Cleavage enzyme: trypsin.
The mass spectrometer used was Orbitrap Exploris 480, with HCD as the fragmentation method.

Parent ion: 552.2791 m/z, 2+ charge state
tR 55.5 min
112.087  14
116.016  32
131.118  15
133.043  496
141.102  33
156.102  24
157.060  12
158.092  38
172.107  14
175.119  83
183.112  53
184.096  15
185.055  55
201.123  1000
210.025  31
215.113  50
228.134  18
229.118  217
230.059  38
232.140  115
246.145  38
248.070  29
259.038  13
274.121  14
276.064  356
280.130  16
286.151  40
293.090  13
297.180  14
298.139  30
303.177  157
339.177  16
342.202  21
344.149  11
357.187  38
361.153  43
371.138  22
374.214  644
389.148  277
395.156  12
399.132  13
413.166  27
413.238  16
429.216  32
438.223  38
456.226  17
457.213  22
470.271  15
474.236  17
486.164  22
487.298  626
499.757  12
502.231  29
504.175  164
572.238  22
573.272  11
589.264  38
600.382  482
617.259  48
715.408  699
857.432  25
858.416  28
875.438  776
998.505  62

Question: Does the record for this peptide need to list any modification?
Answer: Yes; carbamidomethylation on C3.

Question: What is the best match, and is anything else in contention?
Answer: DLC[+57.0215]DLIAAGR (confidence 99%)

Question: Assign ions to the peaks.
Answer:
112.087 imm R-17
133.043 imm C(cam)
158.092 y1-17
175.119 y1
201.123 a2
215.113 y2-17
229.118 b2
232.140 y2
248.070 internal C[+57.0215]D-28
274.121 internal LC[+57.0215]
276.064 internal C[+57.0215]D
286.151 y3-17
303.177 y3
342.202 internal DLI
357.187 y4-17
361.153 a3
371.138 b3-18
374.214 y4
389.148 b3
413.238 internal DLIA
429.216 y8-18(2+)
438.223 y8(2+)
470.271 y5-17
486.164 b4-18
487.298 y5
502.231 internal LC[+57.0215]DL
504.175 b4
589.264 a5
600.382 y6
617.259 b5
715.408 y7
857.432 y8-18
858.416 y8-17
875.438 y8

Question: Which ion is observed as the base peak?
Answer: mz=201.123; ion=a2; description=the first 2 residues (DL), charge 1+, minus CO

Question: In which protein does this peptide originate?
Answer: (rape) hypothetical protein (DARMORV10_A07P18340.1, A0A816YQJ6, Brassica napus), residues 50 to 59.